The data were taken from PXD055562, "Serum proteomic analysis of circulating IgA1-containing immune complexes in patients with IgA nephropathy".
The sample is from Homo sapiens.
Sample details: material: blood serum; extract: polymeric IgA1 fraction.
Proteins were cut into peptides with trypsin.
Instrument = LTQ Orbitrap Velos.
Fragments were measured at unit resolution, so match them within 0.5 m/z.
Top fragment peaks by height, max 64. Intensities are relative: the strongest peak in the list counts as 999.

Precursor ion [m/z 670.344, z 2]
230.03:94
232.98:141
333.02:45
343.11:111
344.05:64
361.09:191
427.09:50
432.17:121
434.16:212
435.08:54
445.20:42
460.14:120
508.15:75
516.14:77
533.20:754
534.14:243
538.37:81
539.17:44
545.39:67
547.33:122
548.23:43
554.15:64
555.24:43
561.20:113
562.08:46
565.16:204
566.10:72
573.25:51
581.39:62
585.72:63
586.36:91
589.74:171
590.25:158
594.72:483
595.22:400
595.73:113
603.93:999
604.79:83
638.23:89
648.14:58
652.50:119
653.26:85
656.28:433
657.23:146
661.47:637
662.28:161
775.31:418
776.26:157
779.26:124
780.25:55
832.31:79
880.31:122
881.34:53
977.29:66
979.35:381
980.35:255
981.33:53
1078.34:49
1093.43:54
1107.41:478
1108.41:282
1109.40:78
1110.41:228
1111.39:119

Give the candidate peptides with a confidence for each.
TKTETITGFQVD, probability 99%

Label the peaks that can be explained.
b2 at 230.03, y2 at 232.98, y3-H2O at 343.11, y3 at 361.09, a4 at 432.17, b4 at 460.14, y4 at 508.15, a5 at 533.20, b10++ at 554.15, b5 at 561.20, b5 iso1 at 562.08, y5 at 565.16, y5 iso1 at 566.10, b11++ at 603.93, y6-H2O at 648.14, b6-H2O at 656.28, precursor-H2O++ at 661.47, b7 at 775.31, b7 iso1 at 776.26, y7 at 779.26, y7 iso1 at 780.25, b8 at 832.31, y8 at 880.31, y8 iso1 at 881.34, b9 at 979.35, b9 iso1 at 980.35, y10-NH3 at 1093.43, b10 at 1107.41, b10 iso1 at 1108.41, y10 at 1110.41, y10 iso1 at 1111.39